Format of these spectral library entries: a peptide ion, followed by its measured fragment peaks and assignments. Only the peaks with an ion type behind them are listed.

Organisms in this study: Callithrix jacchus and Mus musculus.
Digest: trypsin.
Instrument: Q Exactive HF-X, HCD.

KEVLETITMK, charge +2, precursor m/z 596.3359
84.04/8 [Imm-E-H2O],
84.08/100 [Imm-K-NH3],
86.10/60 [Imm-L/I],
101.11/9 [a1],
102.06/10 [Imm-E],
104.05/12 [Imm-M],
129.10/85 [y1-H2O],
130.09/14 [y1-NH3],
147.11/27 [y1],
240.13/19 [b2-H2O],
241.12/5 [b2-NH3],
258.14/8 [b2],
278.15/9 [y2],
339.20/3 [b3-H2O],
340.18/3 [b3-NH3],
357.21/5 [b3],
379.20/16 [y3],
492.28/5 [y4],
593.33/7 [y5],
599.33/3 [b5],
722.37/8 [y6],
835.46/12 [y7],
934.53/19 [y8],
1063.57/14 [y9]
How sure: 0.99

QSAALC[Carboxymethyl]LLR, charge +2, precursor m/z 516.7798
84.04/23 [Imm-Q-NH3],
86.10/56 [Imm-L/I],
101.07/35 [a1],
143.08/6 [internal AA],
175.12/39 [y1],
188.10/16 [a2],
198.09/45 [b2-H2O],
199.07/9 [b2-NH3],
216.10/11 [b2],
269.12/15 [b3-H2O],
270.11/26 [b3-NH3],
271.18/7 [y2-NH3],
275.11/10 [internal LC[Carboxymethyl]],
287.13/6 [b3],
288.20/9 [y2],
340.16/6 [b4-H2O],
341.14/40 [b4-NH3],
401.29/17 [y3],
507.77/8 [parent-H2O^2],
562.30/100 [y4],
675.39/61 [y5],
746.42/38 [y6],
817.46/39 [y7],
904.48/12 [y8]
How sure: 0.99